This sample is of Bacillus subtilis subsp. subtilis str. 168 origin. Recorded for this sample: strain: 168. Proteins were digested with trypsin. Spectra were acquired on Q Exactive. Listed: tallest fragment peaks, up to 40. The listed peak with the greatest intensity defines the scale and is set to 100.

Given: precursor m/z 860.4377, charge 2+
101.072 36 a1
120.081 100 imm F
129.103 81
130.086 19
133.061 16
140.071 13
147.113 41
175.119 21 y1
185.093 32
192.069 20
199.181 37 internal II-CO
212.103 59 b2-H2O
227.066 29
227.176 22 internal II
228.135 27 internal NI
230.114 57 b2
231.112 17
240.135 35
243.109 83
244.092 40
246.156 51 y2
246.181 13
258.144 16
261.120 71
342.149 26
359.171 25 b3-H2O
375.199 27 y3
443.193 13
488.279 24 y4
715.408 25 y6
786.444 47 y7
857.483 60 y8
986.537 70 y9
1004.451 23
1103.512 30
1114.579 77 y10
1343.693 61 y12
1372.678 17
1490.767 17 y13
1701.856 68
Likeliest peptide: QTFTQQEAANIIEAR (99%)
Chemical formula: C73H118N22O26 | Theoretical neutral mass: 1718.8588 Da | Mass error: +1.2 ppm | Bond coverage: 11 of 14 | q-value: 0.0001 | Order not shown by the fragments: Q1-T2, T4-Q5, N10-I11